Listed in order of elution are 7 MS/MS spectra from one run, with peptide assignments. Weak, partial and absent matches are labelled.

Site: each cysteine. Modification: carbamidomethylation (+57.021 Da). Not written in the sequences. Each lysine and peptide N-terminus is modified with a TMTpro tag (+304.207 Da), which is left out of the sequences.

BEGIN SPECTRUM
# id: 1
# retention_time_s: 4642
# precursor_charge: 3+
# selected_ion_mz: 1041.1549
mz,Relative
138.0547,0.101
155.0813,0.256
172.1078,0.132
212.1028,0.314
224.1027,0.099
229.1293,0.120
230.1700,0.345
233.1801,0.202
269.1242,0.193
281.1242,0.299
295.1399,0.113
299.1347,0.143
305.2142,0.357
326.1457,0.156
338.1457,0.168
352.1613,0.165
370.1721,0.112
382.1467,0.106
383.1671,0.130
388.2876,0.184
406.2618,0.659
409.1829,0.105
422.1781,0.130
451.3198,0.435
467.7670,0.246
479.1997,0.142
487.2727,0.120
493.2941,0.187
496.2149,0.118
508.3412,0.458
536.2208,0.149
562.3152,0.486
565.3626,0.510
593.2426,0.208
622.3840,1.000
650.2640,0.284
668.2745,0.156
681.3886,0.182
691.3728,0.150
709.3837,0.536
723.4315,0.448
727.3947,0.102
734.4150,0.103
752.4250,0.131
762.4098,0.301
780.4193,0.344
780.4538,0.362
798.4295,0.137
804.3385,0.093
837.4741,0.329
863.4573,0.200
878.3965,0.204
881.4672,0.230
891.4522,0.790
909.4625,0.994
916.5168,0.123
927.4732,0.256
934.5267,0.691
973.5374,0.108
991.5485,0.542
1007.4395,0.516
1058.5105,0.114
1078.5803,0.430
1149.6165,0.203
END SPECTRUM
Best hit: TSS[Phospho]FAEPGGGGGGGGGGPGGSASGPGGTGGGK - fairly high, 95%
Calculated mass: 3120.4395 Da; Cleavages seen: 15 of 31; Source protein: Glycogen synthase kinase-3 alpha (GSK3A, P49840); Species: Homo sapiens; Precursor neutral mass: 3120.443 Da
Ions assigned:
| m/z | ion |
|---|---|
| 451.3198 | y1 |
| 508.3412 | y2 |
| 565.3626 | y3 |
| 622.3840 | y4 |
| 723.4315 | y5 |
| 780.4538 | y6 |
| 837.4741 | y7 |
| 934.5267 | y8 |
| 467.7670 | y8²⁺ |
| 991.5485 | y9 |
| 1078.5803 | y10 |
| 1149.6165 | y11 |
| 406.2618 | b1 |
| 493.2941 | b2 |
| 878.3965 | b5 |
| 1007.4395 | b6 |
| 916.5168 | y8-H2O |
| 973.5374 | y9-H2O |
| 487.2727 | y9-H2O²⁺ |
| 562.3152 | b3-H3PO4 |
| 709.3837 | b4-H3PO4 |
| 780.4193 | b5-H3PO4 |
| 909.4625 | b6-H3PO4 |
| 155.0813 | PG internal |
| 212.1028 | PGG internal |
| 269.1242 | PGGG internal |
| 299.1347 | PGGS internal |
| 326.1457 | PGGGG internal |
| 370.1721 | PGGSA internal |
| 383.1671 | PGGGGG internal |
| 305.2142 | whole tag |

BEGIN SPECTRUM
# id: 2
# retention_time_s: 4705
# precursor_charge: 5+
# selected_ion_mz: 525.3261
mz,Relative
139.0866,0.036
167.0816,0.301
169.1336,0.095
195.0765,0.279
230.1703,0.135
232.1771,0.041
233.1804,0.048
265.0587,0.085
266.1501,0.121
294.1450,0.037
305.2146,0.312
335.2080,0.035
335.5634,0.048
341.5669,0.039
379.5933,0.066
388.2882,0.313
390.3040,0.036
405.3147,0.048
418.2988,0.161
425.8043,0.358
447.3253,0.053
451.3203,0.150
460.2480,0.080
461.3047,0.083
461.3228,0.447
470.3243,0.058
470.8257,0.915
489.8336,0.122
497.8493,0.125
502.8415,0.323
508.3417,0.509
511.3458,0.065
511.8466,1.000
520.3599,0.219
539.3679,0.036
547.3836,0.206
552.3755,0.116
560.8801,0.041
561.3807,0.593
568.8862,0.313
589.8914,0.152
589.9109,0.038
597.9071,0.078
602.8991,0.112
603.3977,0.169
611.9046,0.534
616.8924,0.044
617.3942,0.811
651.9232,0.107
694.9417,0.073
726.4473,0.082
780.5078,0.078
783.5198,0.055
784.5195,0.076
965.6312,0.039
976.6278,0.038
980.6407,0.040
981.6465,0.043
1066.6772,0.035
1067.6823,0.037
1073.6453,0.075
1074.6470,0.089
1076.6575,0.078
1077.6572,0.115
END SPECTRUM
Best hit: LKATVTPS[Phospho]PVKGK - high, 98%
Calculated mass: 2621.6028 Da; Cleavages seen: 11 of 12; Source protein: Nuclear ubiquitous casein and cyclin-dependent kinase substrate 1 (NUCKS1, Q9H1E3); Species: Homo sapiens; Precursor neutral mass: 2621.594 Da
Ions assigned:
| m/z | ion |
|---|---|
| 451.3203 | y1 |
| 508.3417 | y2 |
| 470.8257 | y3²⁺ |
| 520.3599 | y4²⁺ |
| 568.8862 | y5²⁺ |
| 379.5933 | y5³⁺ |
| 418.2988 | b1 |
| 425.8043 | b2²⁺ |
| 461.3228 | b3²⁺ |
| 511.8466 | b4²⁺ |
| 561.3807 | b5²⁺ |
| 611.9046 | b6²⁺ |
| 502.8415 | b4-H2O²⁺ |
| 552.3755 | b5-H2O²⁺ |
| 602.8991 | b6-H2O²⁺ |
| 603.3977 | b6-NH3²⁺ |
| 651.9232 | b7-NH3²⁺ |
| 694.9417 | b8-H3PO4²⁺ |
| 1077.6572 | b12-H2O²⁺ |
| 390.3040 | a1 |
| 265.0587 | PS[Phospho] internal |
| 305.2146 | whole tag |

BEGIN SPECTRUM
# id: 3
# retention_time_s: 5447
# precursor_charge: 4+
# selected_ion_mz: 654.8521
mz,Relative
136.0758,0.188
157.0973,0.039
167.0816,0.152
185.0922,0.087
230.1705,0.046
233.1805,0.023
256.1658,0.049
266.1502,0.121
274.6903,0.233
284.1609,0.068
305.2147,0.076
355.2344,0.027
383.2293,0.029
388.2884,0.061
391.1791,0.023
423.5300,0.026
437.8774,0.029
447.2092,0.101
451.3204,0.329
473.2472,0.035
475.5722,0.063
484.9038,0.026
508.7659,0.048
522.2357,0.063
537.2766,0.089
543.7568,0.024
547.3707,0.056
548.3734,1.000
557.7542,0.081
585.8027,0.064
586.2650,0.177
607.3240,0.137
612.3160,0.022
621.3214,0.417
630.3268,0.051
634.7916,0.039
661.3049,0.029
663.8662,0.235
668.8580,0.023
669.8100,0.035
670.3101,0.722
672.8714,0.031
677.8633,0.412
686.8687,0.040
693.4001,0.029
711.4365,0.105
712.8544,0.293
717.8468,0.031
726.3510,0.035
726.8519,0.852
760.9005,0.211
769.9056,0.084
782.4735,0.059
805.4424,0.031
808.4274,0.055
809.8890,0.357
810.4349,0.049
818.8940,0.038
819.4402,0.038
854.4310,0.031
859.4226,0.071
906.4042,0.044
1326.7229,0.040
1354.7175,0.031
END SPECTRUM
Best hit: RYS[Phospho]DHAGPAIPSVVAYPK - high, 99%
Calculated mass: 2615.3758 Da; Cleavages seen: 12 of 17; Source protein: MAP/microtubule affinity-regulating kinase 3 (MARK3, P27448); Species: Homo sapiens; Precursor neutral mass: 2615.379 Da
Ions assigned:
| m/z | ion |
|---|---|
| 451.3204 | y1 |
| 548.3734 | y2 |
| 274.6903 | y2²⁺ |
| 711.4365 | y3 |
| 782.4735 | y4 |
| 906.4042 | b4 |
| 522.2357 | b5²⁺ |
| 557.7542 | b6²⁺ |
| 586.2650 | b7²⁺ |
| 391.1791 | b7³⁺ |
| 634.7916 | b8²⁺ |
| 423.5300 | b8³⁺ |
| 670.3101 | b9²⁺ |
| 447.2092 | b9³⁺ |
| 726.8519 | b10²⁺ |
| 484.9038 | b10³⁺ |
| 818.8940 | b12²⁺ |
| 612.3160 | b14³⁺ |
| 383.2293 | y4-NH3²⁺ |
| 693.4001 | b3-H3PO4 |
| 808.4274 | b4-H3PO4 |
| 473.2472 | b5-H3PO4²⁺ |
| 508.7659 | b6-H3PO4²⁺ |
| 537.2766 | b7-H3PO4²⁺ |
| 585.8027 | b8-H3PO4²⁺ |
| 621.3214 | b9-H3PO4²⁺ |
| 661.3049 | b9-H2O²⁺ |
| 1354.7175 | b10-H3PO4 |
| 677.8633 | b10-H3PO4²⁺ |
| 717.8468 | b10-H2O²⁺ |
| 769.9056 | b12-H3PO4²⁺ |
| 809.8890 | b12-H2O²⁺ |
| 819.4402 | b13-H3PO4²⁺ |
| 859.4226 | b13-H2O²⁺ |
| 157.0973 | PS-CO internal |
| 167.0816 | PS-H2O internal |
| 185.0922 | PS internal |
| 266.1502 | PSV-H2O internal |
| 284.1609 | PSV internal |
| 136.0758 | imm(Y) |
| 305.2147 | whole tag |

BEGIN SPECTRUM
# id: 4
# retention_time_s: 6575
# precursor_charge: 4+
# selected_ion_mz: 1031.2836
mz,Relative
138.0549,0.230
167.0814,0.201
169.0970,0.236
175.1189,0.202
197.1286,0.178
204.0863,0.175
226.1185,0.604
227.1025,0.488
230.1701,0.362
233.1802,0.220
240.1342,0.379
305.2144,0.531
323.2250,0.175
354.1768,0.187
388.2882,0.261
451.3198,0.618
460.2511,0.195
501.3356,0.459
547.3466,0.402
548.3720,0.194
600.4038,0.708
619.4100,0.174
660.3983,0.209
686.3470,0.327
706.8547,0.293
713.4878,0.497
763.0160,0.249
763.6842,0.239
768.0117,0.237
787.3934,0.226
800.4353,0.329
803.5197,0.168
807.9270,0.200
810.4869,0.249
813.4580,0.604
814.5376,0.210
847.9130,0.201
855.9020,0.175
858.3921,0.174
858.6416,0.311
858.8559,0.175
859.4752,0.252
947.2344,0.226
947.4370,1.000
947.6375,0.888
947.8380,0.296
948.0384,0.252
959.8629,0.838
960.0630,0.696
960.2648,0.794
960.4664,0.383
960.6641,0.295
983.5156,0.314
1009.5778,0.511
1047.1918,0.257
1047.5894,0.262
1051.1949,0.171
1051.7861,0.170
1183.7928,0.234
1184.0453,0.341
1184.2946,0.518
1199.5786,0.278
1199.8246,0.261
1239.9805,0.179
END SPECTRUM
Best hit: SSVKT[Phospho]PETVVPAAPELQPSTSTDQPVTPEPTSR - very low, 35%; or SS[Phospho]VKTPETVVPAAPELQPSTSTDQPVTPEPTSR - very low, 15%; or S[Phospho]SVKTPETVVPAAPELQPSTSTDQPVTPEPTSR - very low, 5%; or something unlisted - low, 45%
Precursor neutral mass: 4121.105 Da
Ions assigned (best match):
| m/z | ion |
|---|---|
| 175.1189 | y1 |
| 460.2511 | y4 |
| 686.3470 | y6 |
| 787.3934 | y7 |
| 983.5156 | y9 |
| 547.3466 | b5-H3PO4²⁺ |
| 660.3983 | b7-H3PO4²⁺ |
| 800.4353 | b9-H2O²⁺ |
| 305.2144 | whole tag |

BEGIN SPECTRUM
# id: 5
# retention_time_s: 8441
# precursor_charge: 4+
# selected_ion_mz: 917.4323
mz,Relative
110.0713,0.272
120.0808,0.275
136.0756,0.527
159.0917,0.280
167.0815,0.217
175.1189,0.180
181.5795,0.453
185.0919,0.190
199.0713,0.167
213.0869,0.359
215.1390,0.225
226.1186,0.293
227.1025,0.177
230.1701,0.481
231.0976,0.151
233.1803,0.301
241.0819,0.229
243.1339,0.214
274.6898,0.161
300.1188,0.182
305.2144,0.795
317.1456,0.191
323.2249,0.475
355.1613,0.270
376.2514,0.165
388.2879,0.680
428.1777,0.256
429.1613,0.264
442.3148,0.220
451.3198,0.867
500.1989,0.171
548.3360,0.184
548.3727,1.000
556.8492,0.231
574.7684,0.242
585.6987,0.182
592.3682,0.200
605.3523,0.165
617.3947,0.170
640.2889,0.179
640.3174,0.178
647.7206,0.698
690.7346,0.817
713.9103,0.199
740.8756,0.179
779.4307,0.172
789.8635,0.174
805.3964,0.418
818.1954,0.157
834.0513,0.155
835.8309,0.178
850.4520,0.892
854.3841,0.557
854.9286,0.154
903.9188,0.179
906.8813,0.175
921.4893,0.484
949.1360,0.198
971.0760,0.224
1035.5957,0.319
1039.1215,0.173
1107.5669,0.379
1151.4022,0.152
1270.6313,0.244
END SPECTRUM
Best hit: LRS[Phospho]YEDMIGEEVPSDQYYWAPLAQHER - medium, 80%; or LRSY[Phospho]EDMIGEEVPSDQYYWAPLAQHER - very low, 5%
Source protein: Catenin delta-1 (CTNND1, O60716); Species: Homo sapiens; Precursor neutral mass: 3665.700 Da
Ions assigned (best match):
| m/z | ion |
|---|---|
| 175.1189 | y1 |
| 640.3174 | y5 |
| 850.4520 | y7 |
| 921.4893 | y8 |
| 1107.5669 | y9 |
| 1270.6313 | y10 |
| 574.7684 | b6²⁺ |
| 640.2889 | b7²⁺ |
| 789.8635 | b10²⁺ |
| 854.3841 | b11²⁺ |
| 903.9188 | b12²⁺ |
| 740.8756 | b10-H3PO4²⁺ |
| 805.3964 | b11-H3PO4²⁺ |
| 854.9286 | b12-H3PO4²⁺ |
| 300.1188 | PSD internal |
| 428.1777 | PSDQ internal |
| 110.0713 | imm(H) |
| 136.0756 | imm(Y) |
| 159.0917 | imm(W) |
| 305.2144 | whole tag |

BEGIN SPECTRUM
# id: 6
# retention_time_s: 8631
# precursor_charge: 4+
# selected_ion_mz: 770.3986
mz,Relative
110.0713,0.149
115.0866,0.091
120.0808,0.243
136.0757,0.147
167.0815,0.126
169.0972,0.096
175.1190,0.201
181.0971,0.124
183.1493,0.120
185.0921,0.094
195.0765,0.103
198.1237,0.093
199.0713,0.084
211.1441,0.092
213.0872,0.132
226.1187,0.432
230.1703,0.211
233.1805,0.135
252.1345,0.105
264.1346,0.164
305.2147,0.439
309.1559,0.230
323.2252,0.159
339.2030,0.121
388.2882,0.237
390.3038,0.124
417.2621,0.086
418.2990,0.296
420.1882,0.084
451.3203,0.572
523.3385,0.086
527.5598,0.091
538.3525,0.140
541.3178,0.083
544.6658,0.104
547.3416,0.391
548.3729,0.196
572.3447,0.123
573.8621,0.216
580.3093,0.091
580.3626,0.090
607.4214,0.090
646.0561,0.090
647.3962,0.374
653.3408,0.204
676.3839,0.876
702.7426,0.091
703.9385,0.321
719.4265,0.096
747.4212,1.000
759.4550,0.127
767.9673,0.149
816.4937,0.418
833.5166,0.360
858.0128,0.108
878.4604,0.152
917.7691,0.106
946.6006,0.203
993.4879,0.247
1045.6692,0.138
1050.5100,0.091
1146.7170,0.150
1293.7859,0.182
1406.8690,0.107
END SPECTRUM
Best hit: IEEAMDGSET[Phospho]PQLFTVLPEKR - fairly high, 95%
Calculated mass: 3077.5641 Da; Cleavages seen: 17 of 20; Source protein: Splicing factor 3B subunit 2 (SF3B2, Q13435); Species: Homo sapiens; Precursor neutral mass: 3077.565 Da
Ions assigned:
| m/z | ion |
|---|---|
| 175.1190 | y1 |
| 607.4214 | y2 |
| 833.5166 | y4 |
| 417.2621 | y4²⁺ |
| 946.6006 | y5 |
| 1045.6692 | y6 |
| 523.3385 | y6²⁺ |
| 1146.7170 | y7 |
| 573.8621 | y7²⁺ |
| 1293.7859 | y8 |
| 647.3962 | y8²⁺ |
| 1406.8690 | y9 |
| 703.9385 | y9²⁺ |
| 767.9673 | y10²⁺ |
| 816.4937 | y11²⁺ |
| 544.6658 | y11³⁺ |
| 418.2990 | b1 |
| 547.3416 | b2 |
| 676.3839 | b3 |
| 747.4212 | b4 |
| 878.4604 | b5 |
| 993.4879 | b6 |
| 1050.5100 | b7 |
| 759.4550 | y10-NH3²⁺ |
| 858.0128 | y12-H3PO4²⁺ |
| 390.3038 | a1 |
| 719.4265 | a4 |
| 183.1493 | LP-CO internal |
| 198.1237 | PQ-CO internal |
| 211.1441 | LP internal |
| 226.1187 | PQ internal |
| 339.2030 | PQL internal |
| 120.0808 | imm(F) |
| 305.2147 | whole tag |

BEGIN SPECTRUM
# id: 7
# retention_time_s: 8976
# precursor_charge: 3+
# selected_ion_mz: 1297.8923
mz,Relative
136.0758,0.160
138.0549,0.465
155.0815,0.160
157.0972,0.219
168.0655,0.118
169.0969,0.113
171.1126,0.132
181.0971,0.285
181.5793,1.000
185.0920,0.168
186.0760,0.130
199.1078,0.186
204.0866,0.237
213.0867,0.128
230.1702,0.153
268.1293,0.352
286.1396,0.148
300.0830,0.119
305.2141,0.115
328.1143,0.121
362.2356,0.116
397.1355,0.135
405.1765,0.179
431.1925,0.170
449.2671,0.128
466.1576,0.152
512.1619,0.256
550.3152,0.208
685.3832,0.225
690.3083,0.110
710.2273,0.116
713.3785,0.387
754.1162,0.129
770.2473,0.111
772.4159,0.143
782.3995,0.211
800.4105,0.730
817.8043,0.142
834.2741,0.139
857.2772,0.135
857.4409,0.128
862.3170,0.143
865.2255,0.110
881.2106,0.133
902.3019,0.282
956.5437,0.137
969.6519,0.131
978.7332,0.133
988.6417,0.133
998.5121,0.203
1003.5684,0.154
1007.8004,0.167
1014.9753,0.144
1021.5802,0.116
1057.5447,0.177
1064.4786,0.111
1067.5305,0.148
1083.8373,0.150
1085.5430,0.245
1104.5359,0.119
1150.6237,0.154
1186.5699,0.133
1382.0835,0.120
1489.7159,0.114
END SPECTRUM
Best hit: GSTYSPTSPGYSPTSPTYSLTSPAIS[Phospho]PDDSDEEN - very low, 20%; or GSTYSPTSPGYSPTSPTYSLTSPAISPDDS[Phospho]DEEN - very low, 20%; or GSTYSPTSPGYSPTSPTYSLTS[Phospho]PAISPDDSDEEN - very low, 10%; or GSTYSPTSPGYSPTS[Phospho]PTYSLTSPAISPDDSDEEN - very low, 5%; or something unlisted - low, 45%
Precursor neutral mass: 3890.655 Da
Ions assigned (best match):
| m/z | ion |
|---|---|
| 362.2356 | b1 |
| 449.2671 | b2 |
| 550.3152 | b3 |
| 713.3785 | b4 |
| 800.4105 | b5 |
| 998.5121 | b7 |
| 1085.5430 | b8 |
| 1489.7159 | b12 |
| 902.3019 | y8-H2O |
| 782.3995 | b5-H2O |
| 1067.5305 | b8-H2O |
| 685.3832 | a4 |
| 772.4159 | a5 |
| 1057.5447 | a8 |
| 268.1293 | SPT-H2O internal |
| 286.1396 | SPT internal |
| 328.1143 | PDD internal |
| 405.1765 | SPGY internal |
| 136.0758 | imm(Y) |
| 305.2141 | whole tag |

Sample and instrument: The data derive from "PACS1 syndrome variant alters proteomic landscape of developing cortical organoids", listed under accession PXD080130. Sample origin: Homo sapiens. The sample was digested using trypsin. The instrument was Orbitrap Fusion Lumos, and the fragmentation method was HCD.